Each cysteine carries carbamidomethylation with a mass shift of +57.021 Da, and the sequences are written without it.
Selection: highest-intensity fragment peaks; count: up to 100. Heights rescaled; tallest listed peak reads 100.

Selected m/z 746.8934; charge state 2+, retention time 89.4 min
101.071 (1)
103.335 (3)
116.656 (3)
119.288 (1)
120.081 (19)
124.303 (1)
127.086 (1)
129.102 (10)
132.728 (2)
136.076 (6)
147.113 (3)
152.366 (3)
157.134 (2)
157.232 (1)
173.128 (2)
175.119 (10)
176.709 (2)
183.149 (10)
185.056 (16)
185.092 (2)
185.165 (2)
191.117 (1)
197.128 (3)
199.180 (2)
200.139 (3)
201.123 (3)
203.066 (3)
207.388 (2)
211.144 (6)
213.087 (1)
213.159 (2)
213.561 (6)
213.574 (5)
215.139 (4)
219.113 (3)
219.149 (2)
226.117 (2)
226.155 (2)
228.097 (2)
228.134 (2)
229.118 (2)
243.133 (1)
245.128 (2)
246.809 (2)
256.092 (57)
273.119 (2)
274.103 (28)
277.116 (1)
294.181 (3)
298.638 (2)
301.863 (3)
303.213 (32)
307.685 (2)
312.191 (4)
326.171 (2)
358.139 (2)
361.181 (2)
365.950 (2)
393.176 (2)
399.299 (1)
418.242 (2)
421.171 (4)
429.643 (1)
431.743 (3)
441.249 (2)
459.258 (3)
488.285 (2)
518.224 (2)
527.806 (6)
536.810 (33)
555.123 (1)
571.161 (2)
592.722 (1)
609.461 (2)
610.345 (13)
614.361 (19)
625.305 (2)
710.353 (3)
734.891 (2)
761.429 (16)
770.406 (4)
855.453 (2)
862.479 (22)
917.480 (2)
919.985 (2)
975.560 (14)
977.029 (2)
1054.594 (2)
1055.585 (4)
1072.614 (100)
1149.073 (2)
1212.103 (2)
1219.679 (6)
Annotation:
175.12 y1 +R
303.21 y2 +K
418.24 y3 +D
614.36 y5 +PV
761.43 y6 +F
862.48 y7 +T
431.74 y7++
975.56 y8 +L
488.29 y8++
1072.61 y9 +P
536.81 y9++
1219.68 y10 +F
610.35 y10++
203.07 b2 +N[+0.9840]S
274.10 b3 +A
421.17 b4 +F
518.22 b5 +P
1054.59 y9-H2O
1055.59 y9-NH3
527.81 y9-H2O++
185.06 b2-H2O
256.09 b3-H2O
393.18 a4
183.15 int. PL-CO
191.12 int. AF-CO
197.13 int. PV
211.14 int. PL
215.14 int. LT
219.11 int. AF
245.13 int. FP
294.18 int. PLT-H2O
312.19 int. PLT
459.26 int. FPLT
120.08 imm F
Top candidate: N[+0.9840]SAFPLTFPVDKR
Certainty: 0.99
PTMs: deamidation on N1; Calculated monoisotopic mass: 1491.7722 Da; Precursor mass error: +0.0 ppm; Bonds covered: 10 of 12; From protein: Transmembrane protease serine 9 (TMPRSS9, A0A2B4SA38); Species: Stylophora pistillata; Order not fixed by the main ion series: N1-S2, P9-V10

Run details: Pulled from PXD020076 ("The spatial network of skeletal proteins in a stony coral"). Sample source (organism): Stylophora pistillata. Sample conditions: material: skeleton (cleaned skeletal powder); treatment: BS3 cross-linking; extract: EDTA-soluble skeletal organic matrix. Proteolysis was carried out with trypsin. Spectrometer: Q Exactive HF.